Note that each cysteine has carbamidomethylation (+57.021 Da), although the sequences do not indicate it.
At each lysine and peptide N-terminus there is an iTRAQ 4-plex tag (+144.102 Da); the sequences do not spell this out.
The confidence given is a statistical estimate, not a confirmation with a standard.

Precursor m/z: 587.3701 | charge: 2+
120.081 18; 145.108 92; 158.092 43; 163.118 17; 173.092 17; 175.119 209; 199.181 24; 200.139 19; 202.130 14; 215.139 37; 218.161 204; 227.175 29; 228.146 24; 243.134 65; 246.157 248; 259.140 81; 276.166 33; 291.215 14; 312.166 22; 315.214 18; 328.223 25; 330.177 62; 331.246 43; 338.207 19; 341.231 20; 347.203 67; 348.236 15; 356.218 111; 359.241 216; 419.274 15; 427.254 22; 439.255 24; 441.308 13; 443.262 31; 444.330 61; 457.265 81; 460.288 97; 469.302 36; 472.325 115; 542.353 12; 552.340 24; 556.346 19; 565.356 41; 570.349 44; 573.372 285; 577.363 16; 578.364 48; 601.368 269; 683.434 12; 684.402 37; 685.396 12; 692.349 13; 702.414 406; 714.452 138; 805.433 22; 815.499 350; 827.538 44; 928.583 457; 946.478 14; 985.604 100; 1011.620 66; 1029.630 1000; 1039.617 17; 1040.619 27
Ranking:
1. TLIEILATR	99%
Modifications: only the fixed ones
Molecular formula: C50[13C]3H96N13[15N]O15
Calculated mass: 1172.7251 Da
Precursor error: +0.5 ppm
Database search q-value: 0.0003
Neutral mass: 1172.726 Da
Order taken from the database: none
Peak labels:
145.11,tag ion
158.09,y1-NH3
173.09,AT internal
175.12,y1
199.18,LI-CO internal
215.14,IE-CO internal
218.16,a1
227.18,LI internal
243.13,IE internal
246.16,b1
259.14,y2-NH3
276.17,y2
330.18,y3-NH3
331.25,a2
338.21,LIE-H2O internal
341.23,b2-H2O
347.20,y3
356.22,LIE internal
359.24,b2
427.25,EILA internal
443.26,y4-NH3
444.33,a3
460.29,y4
469.30,LIEI internal
472.33,b3
556.35,y5-NH3
573.37,y5
578.36,parent-H2O++
601.37,b4
684.40,y6-H2O
702.41,y6
714.45,b5
815.50,y7
827.54,b6
928.58,y8

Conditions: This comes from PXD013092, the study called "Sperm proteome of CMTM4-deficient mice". Taxon: Mus musculus. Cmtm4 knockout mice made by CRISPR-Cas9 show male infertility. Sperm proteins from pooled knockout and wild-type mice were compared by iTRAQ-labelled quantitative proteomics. The peptides result from digestion with trypsin. Run on Q Exactive.